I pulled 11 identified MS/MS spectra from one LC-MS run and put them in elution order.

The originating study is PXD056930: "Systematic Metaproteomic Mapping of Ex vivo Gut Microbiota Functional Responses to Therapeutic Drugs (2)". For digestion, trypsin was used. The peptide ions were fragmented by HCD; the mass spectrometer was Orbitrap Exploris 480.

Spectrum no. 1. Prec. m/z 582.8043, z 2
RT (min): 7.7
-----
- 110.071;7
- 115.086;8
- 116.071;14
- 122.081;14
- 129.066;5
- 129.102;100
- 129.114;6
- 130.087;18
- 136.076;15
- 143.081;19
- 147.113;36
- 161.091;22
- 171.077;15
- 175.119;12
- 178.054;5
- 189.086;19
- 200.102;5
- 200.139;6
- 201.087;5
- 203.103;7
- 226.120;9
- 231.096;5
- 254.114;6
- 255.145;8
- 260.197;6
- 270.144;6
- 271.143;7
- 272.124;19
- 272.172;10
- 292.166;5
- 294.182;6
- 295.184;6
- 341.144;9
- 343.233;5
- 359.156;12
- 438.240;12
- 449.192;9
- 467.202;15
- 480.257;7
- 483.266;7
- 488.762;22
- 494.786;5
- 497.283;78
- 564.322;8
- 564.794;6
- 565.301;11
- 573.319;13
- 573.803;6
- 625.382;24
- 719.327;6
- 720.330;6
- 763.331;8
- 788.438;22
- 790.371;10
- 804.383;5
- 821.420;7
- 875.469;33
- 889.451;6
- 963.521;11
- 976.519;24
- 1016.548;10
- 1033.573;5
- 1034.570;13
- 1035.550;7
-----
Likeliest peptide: STTSYKPQPR
Certainty: firm
Lower-ranked matches: n/a
Modified residues: none
Theoretical neutral mass: 1163.5935 Da
Mass error: +0.5 ppm
Measured neutral mass: 1163.594 Da
Matched peaks: 497.283 [y(4)], 875.469 [y(7)], 976.519 [y(8)], 625.382 [y(5)], 788.438 [y(6)], 161.091 [a(2)], 488.762 [y(8)²⁺], 189.086 [b(2)], 272.124 [b(3)-H2O], 171.077 [b(2)-H2O], 136.076 [imm Y], 175.119 [y(1)], 438.240 [y(7)²⁺], 359.156 [b(4)-H2O], 272.172 [y(2)], 226.120 [int PQ], 255.145 [y(2)-NH3], 203.103 [int TT], 480.257 [y(4)-NH3], 573.803 [p-H2O²⁺], 129.114 [imm R], 292.166 [int YK]

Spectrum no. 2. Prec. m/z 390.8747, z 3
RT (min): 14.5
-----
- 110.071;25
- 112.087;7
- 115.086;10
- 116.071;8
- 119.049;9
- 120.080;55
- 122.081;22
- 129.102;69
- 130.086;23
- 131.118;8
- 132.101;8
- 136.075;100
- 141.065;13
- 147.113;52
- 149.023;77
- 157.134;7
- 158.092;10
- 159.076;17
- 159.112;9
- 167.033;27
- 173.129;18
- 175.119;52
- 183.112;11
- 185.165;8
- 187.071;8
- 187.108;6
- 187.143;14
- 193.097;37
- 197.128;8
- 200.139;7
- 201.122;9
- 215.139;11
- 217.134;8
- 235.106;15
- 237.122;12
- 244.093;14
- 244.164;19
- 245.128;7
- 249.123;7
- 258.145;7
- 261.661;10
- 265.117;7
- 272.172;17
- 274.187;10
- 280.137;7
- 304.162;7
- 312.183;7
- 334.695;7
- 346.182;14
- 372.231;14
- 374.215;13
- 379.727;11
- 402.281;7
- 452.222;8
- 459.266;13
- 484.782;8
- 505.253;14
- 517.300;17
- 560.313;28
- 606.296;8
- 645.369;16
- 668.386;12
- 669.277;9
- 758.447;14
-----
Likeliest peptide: AAHATITMQAR
Certainty: good
Lower-ranked matches: n/a
Modified residues: none
Theoretical neutral mass: 1169.5975 Da
Mass error: +4.0 ppm
Measured neutral mass: 1169.602 Da
Matched peaks: 175.119 [y(1)], 110.071 [imm H], 505.253 [y(4)], 374.215 [y(3)], 115.086 [a(2)], 158.092 [y(1)-NH3], 606.296 [y(5)], 452.222 [b(5)], 280.137 [b(3)], 112.087 [imm R-NH3]

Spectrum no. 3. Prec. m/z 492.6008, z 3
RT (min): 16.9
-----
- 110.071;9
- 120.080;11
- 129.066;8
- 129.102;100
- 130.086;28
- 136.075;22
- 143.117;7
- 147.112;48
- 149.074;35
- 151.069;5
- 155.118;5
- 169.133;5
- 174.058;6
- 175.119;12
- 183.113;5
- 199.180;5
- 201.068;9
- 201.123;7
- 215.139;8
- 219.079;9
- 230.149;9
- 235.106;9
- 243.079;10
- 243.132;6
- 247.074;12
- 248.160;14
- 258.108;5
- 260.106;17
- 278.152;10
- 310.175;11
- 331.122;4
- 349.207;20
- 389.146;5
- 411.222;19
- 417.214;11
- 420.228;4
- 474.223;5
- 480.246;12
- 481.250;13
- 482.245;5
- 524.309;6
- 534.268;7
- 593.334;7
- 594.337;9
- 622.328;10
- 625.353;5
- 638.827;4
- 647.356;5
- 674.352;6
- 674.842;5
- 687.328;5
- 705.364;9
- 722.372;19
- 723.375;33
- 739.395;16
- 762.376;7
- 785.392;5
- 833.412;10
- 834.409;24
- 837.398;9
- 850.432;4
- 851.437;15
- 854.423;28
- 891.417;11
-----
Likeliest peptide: KAGVTKEDINAAMK
Certainty: firm
Lower-ranked matches: n/a
Modified residues: none
Theoretical neutral mass: 1474.7814 Da
Mass error: -0.5 ppm
Measured neutral mass: 1474.781 Da
Matched peaks: 129.102 [y(1)-H2O], 147.112 [y(1)], 130.086 [y(1)-NH3], 891.417 [y(8)], 120.080 [b(3)-H2O²⁺], 278.152 [y(2)], 762.376 [y(7)], 534.268 [y(5)], 674.352 [y(13)²⁺], 183.113 [b(2)-NH3], 647.356 [y(6)], 638.827 [y(12)²⁺], 420.228 [y(4)]

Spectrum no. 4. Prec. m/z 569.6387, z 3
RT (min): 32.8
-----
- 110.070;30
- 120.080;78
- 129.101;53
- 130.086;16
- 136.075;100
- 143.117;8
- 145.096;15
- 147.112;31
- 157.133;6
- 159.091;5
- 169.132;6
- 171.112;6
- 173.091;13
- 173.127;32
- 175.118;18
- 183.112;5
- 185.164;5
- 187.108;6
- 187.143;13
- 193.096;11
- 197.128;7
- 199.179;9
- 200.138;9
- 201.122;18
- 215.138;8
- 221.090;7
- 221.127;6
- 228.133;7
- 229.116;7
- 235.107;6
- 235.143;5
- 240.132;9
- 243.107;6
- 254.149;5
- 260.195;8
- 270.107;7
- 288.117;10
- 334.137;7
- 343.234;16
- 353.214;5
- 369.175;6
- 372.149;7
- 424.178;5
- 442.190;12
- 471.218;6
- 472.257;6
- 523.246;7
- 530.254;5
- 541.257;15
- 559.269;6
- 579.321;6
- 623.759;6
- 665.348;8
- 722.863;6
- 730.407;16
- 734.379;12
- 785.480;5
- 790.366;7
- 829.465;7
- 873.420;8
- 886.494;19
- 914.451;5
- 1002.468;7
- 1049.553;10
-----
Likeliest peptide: TADATVVYGVNQEVLK
Certainty: firm
Lower-ranked matches: n/a
Modified residues: none
Theoretical neutral mass: 1705.8887 Da
Mass error: +3.3 ppm
Measured neutral mass: 1705.894 Da
Matched peaks: 136.075 [imm Y], 129.101 [y(1)-H2O], 147.112 [y(1)], 886.494 [y(8)], 130.086 [y(1)-NH3], 730.407 [y(6)], 145.096 [a(2)], 541.257 [b(6)-H2O], 173.091 [b(2)], 442.190 [b(5)-H2O], 1049.553 [y(9)], 288.117 [b(3)], 260.195 [y(2)], 829.465 [y(7)], 372.149 [int NQE], 270.107 [b(3)-H2O], 471.218 [int VNQE], 559.269 [b(6)]

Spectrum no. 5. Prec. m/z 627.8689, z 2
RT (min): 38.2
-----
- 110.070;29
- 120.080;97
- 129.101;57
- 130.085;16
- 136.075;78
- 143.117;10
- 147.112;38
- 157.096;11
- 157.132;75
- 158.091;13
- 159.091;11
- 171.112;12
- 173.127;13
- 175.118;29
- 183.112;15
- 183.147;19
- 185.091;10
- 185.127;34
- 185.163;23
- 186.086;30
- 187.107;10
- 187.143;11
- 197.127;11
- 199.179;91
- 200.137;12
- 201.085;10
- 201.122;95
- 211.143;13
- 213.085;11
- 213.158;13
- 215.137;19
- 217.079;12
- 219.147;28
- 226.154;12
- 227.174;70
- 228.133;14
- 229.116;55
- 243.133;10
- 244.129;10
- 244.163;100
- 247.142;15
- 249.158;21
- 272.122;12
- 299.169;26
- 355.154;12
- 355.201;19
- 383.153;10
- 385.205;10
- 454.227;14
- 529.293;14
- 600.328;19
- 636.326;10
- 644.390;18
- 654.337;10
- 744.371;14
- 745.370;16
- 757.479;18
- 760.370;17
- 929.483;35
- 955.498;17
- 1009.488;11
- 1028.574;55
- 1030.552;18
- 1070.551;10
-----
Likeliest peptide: LLVSELAGVEPK
Certainty: firm
Lower-ranked matches: n/a
Modified residues: none
Theoretical neutral mass: 1253.7231 Da
Mass error: +0.1 ppm
Measured neutral mass: 1253.723 Da
Matched peaks: 244.163 [y(2)], 199.179 [a(2)], 227.174 [b(2)], 129.101 [y(1)-H2O], 147.112 [y(1)], 929.483 [y(9)], 600.328 [y(6)], 130.085 [y(1)-NH3], 529.293 [y(5)], 228.133 [int AGV], 226.154 [y(2)-H2O]

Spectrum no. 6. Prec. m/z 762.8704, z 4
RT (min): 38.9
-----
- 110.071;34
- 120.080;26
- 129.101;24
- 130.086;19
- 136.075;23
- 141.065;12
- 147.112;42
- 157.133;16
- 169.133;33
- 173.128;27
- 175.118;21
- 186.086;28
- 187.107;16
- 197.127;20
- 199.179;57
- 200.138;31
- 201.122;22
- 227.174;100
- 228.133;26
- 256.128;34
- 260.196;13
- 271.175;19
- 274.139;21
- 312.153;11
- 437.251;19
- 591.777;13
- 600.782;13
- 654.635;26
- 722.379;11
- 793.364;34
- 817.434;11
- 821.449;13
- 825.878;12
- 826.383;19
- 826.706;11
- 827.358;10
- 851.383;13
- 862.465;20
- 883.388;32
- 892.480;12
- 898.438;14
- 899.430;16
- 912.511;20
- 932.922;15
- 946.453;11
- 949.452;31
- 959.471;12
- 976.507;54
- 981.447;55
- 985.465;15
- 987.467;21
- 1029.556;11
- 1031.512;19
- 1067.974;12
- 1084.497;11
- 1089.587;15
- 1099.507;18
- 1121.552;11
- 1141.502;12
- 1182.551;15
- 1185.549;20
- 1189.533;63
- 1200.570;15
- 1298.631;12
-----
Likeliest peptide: GGAISSVVPFC[Carbamidomethyl]SHVDHTEHDVDVIVSER
Certainty: good
Lower-ranked matches: n/a
Modified residues: carbamidomethylation on C11
Theoretical neutral mass: 3047.4407 Da
Mass error: +3.9 ppm
Measured neutral mass: 3047.452 Da
Matched peaks: 1189.533 [y(20)²⁺], 110.071 [imm H], 793.364 [y(20)³⁺], 186.086 [b(3)], 120.080 [imm F], 175.118 [y(1)], 987.467 [y(17)²⁺], 826.383 [y(21)³⁺], 1031.512 [y(9)], 825.878 [b(16)²⁺], 817.434 [y(7)]

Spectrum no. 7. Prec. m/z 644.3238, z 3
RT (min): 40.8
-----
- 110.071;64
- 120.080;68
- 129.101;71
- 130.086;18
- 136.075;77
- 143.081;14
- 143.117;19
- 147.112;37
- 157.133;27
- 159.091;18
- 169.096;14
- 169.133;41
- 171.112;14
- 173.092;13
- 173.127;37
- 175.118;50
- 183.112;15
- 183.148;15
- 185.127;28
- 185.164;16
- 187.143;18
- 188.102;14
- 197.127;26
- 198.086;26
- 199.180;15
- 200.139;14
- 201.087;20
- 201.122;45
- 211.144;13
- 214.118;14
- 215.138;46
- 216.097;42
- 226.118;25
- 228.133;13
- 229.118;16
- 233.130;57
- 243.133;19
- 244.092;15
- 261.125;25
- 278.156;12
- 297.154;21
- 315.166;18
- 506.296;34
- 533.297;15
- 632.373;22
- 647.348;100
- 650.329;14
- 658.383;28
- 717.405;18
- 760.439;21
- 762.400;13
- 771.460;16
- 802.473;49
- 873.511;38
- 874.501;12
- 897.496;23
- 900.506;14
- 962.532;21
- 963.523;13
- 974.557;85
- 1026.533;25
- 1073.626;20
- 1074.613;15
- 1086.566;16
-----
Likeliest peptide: M[Oxidation]LEEISSVEHIPEFVR
Certainty: good
Lower-ranked matches: n/a
Modified residues: oxidation on M1
Theoretical neutral mass: 1929.9506 Da
Mass error: -0.5 ppm
Measured neutral mass: 1929.950 Da
Matched peaks: 647.348 [y(5)], 120.080 [imm F], 110.071 [imm H], 233.130 [a(2)], 175.118 [y(1)], 197.127 [b(2)-CH4SO], 261.125 [b(2)], 1026.533 [y(8)], 897.496 [y(7)], 760.439 [y(6)], 650.329 [y(11)²⁺], 762.400 [y(13)-H2O²⁺]

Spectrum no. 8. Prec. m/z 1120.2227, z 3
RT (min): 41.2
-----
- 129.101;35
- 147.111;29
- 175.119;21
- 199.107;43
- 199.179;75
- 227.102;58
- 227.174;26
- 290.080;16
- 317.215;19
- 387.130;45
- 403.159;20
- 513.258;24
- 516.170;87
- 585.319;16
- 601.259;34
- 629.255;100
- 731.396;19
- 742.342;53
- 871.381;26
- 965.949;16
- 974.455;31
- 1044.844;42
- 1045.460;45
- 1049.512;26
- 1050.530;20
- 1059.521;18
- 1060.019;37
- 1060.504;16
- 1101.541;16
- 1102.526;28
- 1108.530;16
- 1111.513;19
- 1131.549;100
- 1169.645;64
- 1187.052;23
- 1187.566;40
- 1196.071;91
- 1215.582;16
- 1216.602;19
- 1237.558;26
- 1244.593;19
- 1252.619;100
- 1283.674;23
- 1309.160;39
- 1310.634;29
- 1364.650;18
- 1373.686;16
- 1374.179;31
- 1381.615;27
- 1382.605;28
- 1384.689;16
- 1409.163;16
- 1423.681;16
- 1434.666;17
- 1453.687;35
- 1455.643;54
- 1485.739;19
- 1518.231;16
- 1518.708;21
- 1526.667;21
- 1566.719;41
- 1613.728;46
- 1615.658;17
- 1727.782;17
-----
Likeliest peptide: LLPEC[Carbamidomethyl]EIIEGSGLSC[Carbamidomethyl]TNTTNPEIVREEAVK
Certainty: good
Lower-ranked matches: n/a
Modified residues: carbamidomethylation on C5 and carbamidomethylation on C15
Theoretical neutral mass: 3357.6432 Da
Mass error: +0.9 ppm
Measured neutral mass: 3357.646 Da
Matched peaks: 629.255 [int PEC[Carbamidomethyl]EI], 1131.549 [y(21)²⁺], 1252.619 [y(23)²⁺], 1196.071 [y(22)²⁺], 516.170 [int PEC[Carbamidomethyl]E], 199.179 [a(2)], 1169.645 [y(10)], 227.102 [int PE], 742.342 [b(6)], 387.130 [int PEC[Carbamidomethyl]], 199.107 [int PE-CO], 1566.719 [y(28)²⁺], 1187.566 [y(22)-NH3²⁺], 1309.160 [y(24)²⁺], 1060.019 [y(19)²⁺+i], 1453.687 [y(26)²⁺], 129.101 [y(1)-H2O], 1374.179 [y(25)²⁺+i], 974.455 [y(17)²⁺], 147.111 [y(1)], 227.174 [b(2)], 1187.052 [y(22)-H2O²⁺], 1283.674 [y(11)], 1050.530 [y(19)-H2O²⁺], 403.159 [int C[Carbamidomethyl]EI], 317.215 [y(3)], 731.396 [y(6)], 1364.650 [y(25)-H2O²⁺], 1059.521 [y(19)²⁺], 1518.231 [y(27)²⁺], 585.319 [y(10)²⁺], 290.080 [int EC[Carbamidomethyl]], 1373.686 [y(25)²⁺], 965.949 [y(17)-NH3²⁺]

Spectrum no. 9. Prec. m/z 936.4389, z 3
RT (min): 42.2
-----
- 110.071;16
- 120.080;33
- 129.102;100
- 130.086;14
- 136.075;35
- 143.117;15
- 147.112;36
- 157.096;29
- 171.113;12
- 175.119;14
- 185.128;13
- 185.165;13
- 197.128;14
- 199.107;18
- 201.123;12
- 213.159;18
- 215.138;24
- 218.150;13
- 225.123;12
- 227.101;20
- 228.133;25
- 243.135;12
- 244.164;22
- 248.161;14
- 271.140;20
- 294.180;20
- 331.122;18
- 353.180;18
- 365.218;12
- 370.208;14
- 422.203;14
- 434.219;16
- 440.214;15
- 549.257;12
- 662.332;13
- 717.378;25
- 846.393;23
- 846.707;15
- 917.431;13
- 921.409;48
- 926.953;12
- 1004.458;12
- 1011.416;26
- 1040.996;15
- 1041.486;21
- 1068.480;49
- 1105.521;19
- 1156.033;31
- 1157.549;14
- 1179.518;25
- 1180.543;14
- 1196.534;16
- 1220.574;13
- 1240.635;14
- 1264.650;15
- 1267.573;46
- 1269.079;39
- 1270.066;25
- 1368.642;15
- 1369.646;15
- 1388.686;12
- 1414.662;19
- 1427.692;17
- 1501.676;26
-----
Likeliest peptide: GVNPETEEEETRPSSDDAPFAALAFK
Certainty: good
Lower-ranked matches: n/a
Modified residues: none
Theoretical neutral mass: 2806.2933 Da
Mass error: +0.5 ppm
Measured neutral mass: 2806.295 Da
Matched peaks: 129.102 [a(2)], 1269.079 [y(23)²⁺], 147.112 [y(1)], 120.080 [imm F], 1156.033 [y(21)²⁺], 157.096 [b(2)], 846.393 [y(23)³⁺], 294.180 [y(2)], 271.140 [b(3)], 1105.521 [y(20)²⁺], 440.214 [int VNPE], 1040.996 [y(19)²⁺], 130.086 [y(1)-NH3], 917.431 [y(25)³⁺], 1220.574 [y(22)²⁺], 365.218 [y(3)]
Likely co-fragmented peptide: ELQSFAQFGSDLDADTK/2 at m/z 936.44, with 243.135 [b(2)], 248.161 [y(2)], 662.332 [y(6)], 921.409 [y(9)], 1068.480 [y(10)], 1196.534 [y(11)], 1267.573 [y(12)], 1501.676 [y(14)]

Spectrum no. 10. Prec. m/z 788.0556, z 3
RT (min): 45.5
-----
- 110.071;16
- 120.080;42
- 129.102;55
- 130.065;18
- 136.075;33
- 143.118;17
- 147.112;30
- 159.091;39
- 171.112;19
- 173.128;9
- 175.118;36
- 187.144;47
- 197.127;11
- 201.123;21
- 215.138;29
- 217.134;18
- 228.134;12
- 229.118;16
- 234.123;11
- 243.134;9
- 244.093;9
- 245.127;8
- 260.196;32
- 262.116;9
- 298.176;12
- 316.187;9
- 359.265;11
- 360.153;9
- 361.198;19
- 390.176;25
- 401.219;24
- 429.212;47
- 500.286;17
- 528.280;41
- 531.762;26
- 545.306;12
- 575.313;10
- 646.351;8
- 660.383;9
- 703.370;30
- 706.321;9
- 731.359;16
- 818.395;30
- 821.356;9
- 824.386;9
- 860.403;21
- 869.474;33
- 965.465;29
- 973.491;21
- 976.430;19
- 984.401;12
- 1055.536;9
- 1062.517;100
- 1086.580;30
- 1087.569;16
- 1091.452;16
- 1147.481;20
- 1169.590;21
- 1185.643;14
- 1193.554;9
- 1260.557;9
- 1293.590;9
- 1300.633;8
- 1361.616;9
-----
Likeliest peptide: KVVEVAGADWNMPFDGATLADR
Certainty: good
Lower-ranked matches: n/a
Modified residues: none
Theoretical neutral mass: 2361.1423 Da
Mass error: +1.1 ppm
Measured neutral mass: 2361.145 Da
Matched peaks: 1062.517 [y(10)], 120.080 [imm F], 528.280 [b(10)²⁺], 159.091 [imm W], 175.118 [y(1)], 869.474 [b(9)], 703.370 [y(7)], 818.395 [y(8)], 965.465 [y(9)], 531.762 [y(10)²⁺], 1169.590 [b(11)], 228.134 [int VAG], 575.313 [y(5)], 244.093 [int GAD], 360.153 [int PFD], 1193.554 [y(11)], 1300.633 [b(12)], 646.351 [y(6)]
Likely co-fragmented peptide: NFQVLIEADGLAER/2 at m/z 787.91, with 262.116 [b(2)], 390.176 [b(3)], 545.306 [y(5)], 860.403 [y(8)], 973.491 [y(9)], 1086.580 [y(10)], 1185.643 [y(11)]

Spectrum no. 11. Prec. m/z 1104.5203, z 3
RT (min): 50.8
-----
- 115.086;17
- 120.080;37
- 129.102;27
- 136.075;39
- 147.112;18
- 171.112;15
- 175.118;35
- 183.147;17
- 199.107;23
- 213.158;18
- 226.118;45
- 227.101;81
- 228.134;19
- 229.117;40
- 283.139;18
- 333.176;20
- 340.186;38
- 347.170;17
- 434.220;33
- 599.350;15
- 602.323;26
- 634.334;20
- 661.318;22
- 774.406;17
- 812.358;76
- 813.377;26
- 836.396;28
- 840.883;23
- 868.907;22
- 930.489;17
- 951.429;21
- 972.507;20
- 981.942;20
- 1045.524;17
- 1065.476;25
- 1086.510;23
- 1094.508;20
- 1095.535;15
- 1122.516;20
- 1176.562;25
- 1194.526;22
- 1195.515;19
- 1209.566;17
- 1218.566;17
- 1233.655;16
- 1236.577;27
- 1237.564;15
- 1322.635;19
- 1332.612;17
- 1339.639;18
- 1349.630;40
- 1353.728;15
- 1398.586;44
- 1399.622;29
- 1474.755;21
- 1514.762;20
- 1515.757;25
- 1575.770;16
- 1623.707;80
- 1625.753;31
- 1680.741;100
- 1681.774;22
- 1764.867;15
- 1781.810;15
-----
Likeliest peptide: AGLC[Carbamidomethyl]GFTTSNLNLPELPQGFENDSDTVTGEK
Certainty: good
Lower-ranked matches: n/a
Modified residues: carbamidomethylation on C4
Theoretical neutral mass: 3310.5300 Da
Mass error: +2.7 ppm
Measured neutral mass: 3310.539 Da
Matched peaks: 1623.707 [y(15)], 812.358 [y(15)²⁺], 1398.586 [y(13)], 1349.630 [b(13)], 340.186 [int LPE], 120.080 [imm F], 434.220 [y(4)], 836.396 [y(8)], 1236.577 [b(12)], 129.102 [y(1)-H2O], 1065.476 [y(10)], 1086.510 [y(20)-H2O²⁺], 868.907 [y(16)²⁺], 1194.526 [y(11)], 951.429 [y(9)], 1122.516 [b(11)], 333.176 [y(3)], 981.942 [y(18)²⁺], 634.334 [y(6)], 283.139 [int PQG], 147.112 [y(1)], 1332.612 [b(13)-NH3], 1218.566 [b(12)-H2O], 1575.770 [b(15)], 1095.535 [y(20)²⁺]
Likely co-fragmented peptide: VEVTTPEDYMGDVIGDINSR/2 at m/z 1105.52, with 175.118 [y(1)], 229.117 [b(2)], 774.406 [y(7)], 1045.524 [y(10)], 1176.562 [y(11)], 1680.741 [y(15)]